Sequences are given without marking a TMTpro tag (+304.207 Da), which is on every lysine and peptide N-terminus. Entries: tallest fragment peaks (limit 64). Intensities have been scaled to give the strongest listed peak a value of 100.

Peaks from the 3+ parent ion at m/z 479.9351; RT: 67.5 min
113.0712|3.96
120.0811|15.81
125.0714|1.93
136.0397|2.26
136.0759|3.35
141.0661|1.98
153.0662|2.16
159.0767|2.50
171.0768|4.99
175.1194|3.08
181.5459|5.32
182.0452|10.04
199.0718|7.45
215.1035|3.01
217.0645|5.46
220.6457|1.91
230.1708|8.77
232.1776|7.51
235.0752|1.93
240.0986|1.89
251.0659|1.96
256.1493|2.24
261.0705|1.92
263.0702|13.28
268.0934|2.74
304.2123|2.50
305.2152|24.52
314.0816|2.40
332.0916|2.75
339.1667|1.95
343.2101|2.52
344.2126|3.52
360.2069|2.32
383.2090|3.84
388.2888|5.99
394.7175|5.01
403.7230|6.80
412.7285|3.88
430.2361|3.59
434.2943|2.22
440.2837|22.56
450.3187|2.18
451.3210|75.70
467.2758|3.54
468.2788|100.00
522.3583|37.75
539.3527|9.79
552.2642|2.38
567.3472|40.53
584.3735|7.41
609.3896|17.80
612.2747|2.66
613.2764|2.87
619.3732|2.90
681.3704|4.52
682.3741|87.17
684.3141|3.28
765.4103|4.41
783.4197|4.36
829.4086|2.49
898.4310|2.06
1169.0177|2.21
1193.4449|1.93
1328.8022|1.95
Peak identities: immonium Y at 136.0759 | internal SA-H2O at 141.0661 | internal SA at 159.0767 | internal VD at 215.1035 | internal M(ox)S-H2O at 217.0645 | internal M(ox)S at 235.0752 | internal DM(ox) at 263.0702 | cleaved tag at 305.2152 | y1-NH3 at 434.2943 | a1 at 440.2837 | y1 at 451.3210 | b1 at 468.2788 | y2 at 522.3583 | a2 at 539.3527 | b2 at 567.3472 | y3 at 609.3896 | b3 at 682.3741 | b4-CH4SO at 765.4103 | b4 at 829.4086 | b5-H2O at 898.4310
Top hit: YVDM(ox)SAK (confidence 0.99)
Chemical formula: C51[13C]14H106N10[15N]4O19S | Bonds covered: 6 of 6 | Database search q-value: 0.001 | Observed mass: 1436.783 Da | Stretches of unproven order: none

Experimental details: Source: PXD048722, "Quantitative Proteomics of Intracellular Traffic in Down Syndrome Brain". The sample comes from Mus musculus. Cortex synaptic (Triton-insoluble) fraction; urea/thiourea extraction, barocycler trypsin digestion, TMTpro 16plex labelling, high-pH reversed-phase fractionation with concatenation; nanoLC C18 on Orbitrap Eclipse with FAIMS (CV -45/-60/-75), HCD MS2. The sample: strain: Ts65Dn x B6C3F1 offspring; material: cerebral cortex synaptic fraction; extract: Triton-insoluble synaptic fraction. Proteins were digested with trypsin.